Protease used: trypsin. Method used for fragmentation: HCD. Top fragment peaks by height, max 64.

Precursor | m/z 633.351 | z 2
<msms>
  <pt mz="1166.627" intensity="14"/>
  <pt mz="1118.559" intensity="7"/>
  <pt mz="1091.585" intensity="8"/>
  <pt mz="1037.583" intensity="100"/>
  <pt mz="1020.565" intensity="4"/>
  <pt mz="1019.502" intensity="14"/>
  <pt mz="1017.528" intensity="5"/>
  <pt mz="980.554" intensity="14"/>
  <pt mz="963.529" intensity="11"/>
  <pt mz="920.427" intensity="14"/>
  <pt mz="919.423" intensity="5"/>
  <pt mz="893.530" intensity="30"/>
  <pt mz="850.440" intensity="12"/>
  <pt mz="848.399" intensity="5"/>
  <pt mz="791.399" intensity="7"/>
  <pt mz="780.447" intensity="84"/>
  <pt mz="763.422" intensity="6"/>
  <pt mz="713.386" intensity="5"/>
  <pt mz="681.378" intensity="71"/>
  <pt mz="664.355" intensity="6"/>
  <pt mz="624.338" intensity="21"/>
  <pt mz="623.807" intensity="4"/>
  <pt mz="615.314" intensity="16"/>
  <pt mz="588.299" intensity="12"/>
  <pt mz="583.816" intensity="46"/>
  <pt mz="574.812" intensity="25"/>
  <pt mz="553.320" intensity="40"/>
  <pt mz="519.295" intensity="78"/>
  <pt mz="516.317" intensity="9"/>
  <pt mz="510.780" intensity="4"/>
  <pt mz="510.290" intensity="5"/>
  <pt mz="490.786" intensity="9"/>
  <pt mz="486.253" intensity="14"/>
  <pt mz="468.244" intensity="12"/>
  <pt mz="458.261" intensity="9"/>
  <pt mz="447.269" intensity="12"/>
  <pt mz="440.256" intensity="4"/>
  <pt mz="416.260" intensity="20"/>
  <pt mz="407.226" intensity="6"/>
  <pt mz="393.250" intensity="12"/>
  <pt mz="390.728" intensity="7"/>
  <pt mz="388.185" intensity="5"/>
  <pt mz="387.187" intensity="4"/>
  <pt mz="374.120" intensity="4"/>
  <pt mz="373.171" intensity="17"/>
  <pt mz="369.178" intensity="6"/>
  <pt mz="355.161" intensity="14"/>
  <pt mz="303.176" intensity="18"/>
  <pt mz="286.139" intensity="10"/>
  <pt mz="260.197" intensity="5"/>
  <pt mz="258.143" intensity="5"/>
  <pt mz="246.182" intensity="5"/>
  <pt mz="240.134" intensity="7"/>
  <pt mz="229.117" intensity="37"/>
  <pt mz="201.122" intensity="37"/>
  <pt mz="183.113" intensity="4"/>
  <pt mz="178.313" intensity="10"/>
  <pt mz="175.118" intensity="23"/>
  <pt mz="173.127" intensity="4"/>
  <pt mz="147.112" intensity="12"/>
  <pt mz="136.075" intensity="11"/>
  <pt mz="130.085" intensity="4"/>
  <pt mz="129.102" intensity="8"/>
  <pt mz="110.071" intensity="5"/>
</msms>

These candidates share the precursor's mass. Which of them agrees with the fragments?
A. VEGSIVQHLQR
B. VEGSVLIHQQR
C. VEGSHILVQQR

Candidate A. The matched b and y ions number 23 for A, 16 for B and 15 for C.

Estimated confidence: firm
Annotated peaks:
immonium H	110.071
y1	175.118
a2	201.122
b2	229.117
a3	258.143
b3	286.139
y2	303.176
b4-H2O	355.161
b4	373.171
int. EGSI	387.187
y6++	390.728
y3	416.260
y7++	447.269
a5	458.261
b5-H2O	468.244
b5	486.253
y8++	490.786
y9-H2O++	510.290
y9-NH3++	510.780
y9++	519.295
y4	553.320
y10-H2O++	574.812
y10++	583.816
precursor-H2O++	624.338
y5-NH3	664.355
y5	681.378
b7	713.386
y6-NH3	763.422
y6	780.447
b8	850.440
y7	893.530
b9	963.529
y8	980.554
y9-NH3	1020.565
y9	1037.583
b10	1091.585
y10	1166.627